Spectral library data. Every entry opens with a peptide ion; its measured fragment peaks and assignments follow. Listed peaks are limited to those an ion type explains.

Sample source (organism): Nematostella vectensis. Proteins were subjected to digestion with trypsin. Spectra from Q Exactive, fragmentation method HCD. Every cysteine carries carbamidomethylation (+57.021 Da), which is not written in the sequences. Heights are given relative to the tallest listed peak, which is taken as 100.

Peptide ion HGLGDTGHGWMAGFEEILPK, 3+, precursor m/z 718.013
159.092, int 53 "Imm-W"
195.088, int 34 "b2"
226.155, int 32 "y2-H2O"
228.135, int 26 "int. GLG"
244.166, int 100 "y2"
357.251, int 16 "y3"
388.178, int 20 "b8++"
416.688, int 47 "b9++"
480.222, int 18 "b5"
509.729, int 29 "b10++"
575.248, int 20 "b11++"
610.763, int 16 "b12++"
620.280, int 13 "b7-H2O"
638.287, int 20 "b7"
639.276, int 21 "b13++"
777.332, int 27 "b15++"
832.362, int 15 "b9"
841.851, int 55 "b16++"
1003.558, int 19 "y9"
1134.572, int 13 "y10"
Confidence: secure

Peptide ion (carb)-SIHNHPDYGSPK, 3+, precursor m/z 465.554
110.072, int 100 "Imm-H"
129.102, int 83 "y1-H2O"
130.086, int 17 "y1-NH3"
131.045, int 9 "b1"
136.076, int 45 "Imm-Y"
147.113, int 26 "y1"
185.092, int 14 "int. SP"
213.087, int 24 "int. PD"
224.116, int 8 "int. HN-CO"
226.120, int 12 "b2-H2O"
226.155, int 21 "y2-H2O"
244.129, int 55 "b2"
244.166, int 56 "y2"
252.109, int 50 "int. HN"
373.178, int 13 "y7-H2O++"
381.188, int 13 "b3"
382.185, int 80 "y7++"
384.512, int 26 "y10+++"
422.689, int 9 "b7++"
459.876, int 9 "precursor-NH3+++"
495.230, int 24 "b4"
499.225, int 8 "y9-NH3++"
504.218, int 8 "b8++"
507.735, int 12 "y9++"
532.730, int 10 "b9++"
551.282, int 35 "y5"
567.747, int 18 "y10-NH3++"
576.264, int 49 "y10++"
632.288, int 15 "b5"
666.308, int 33 "y6"
763.360, int 35 "y7"
Confidence: probable

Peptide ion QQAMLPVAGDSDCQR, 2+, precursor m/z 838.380
169.134, int 3 "int. PV-CO"
175.119, int 4 "y1"
197.129, int 2 "int. PV"
200.103, int 2 "int. QA"
203.084, int 2 "int. AM"
239.114, int 10 "b2-H2O"
240.097, int 10 "b2-NH3"
257.125, int 12 "b2"
310.150, int 8 "b3-H2O"
311.135, int 45 "b3-NH3"
328.161, int 14 "b3"
441.192, int 14 "b4-H2O"
442.176, int 17 "b4-NH3"
444.229, int 2 "int. QAML"
459.204, int 7 "b4"
463.209, int 14 "y3"
552.743, int 6 "y10++"
554.275, int 10 "b5-H2O"
555.265, int 4 "b5-NH3"
572.286, int 3 "b5"
651.327, int 2 "b6-H2O"
665.267, int 17 "y5"
829.375, int 19 "precursor-H2O++"
908.345, int 15 "y8"
1007.416, int 2 "y9"
1104.474, int 100 "y10"
1217.546, int 14 "y11"
1348.599, int 7 "y12"
1419.641, int 9 "y13"
Confidence: secure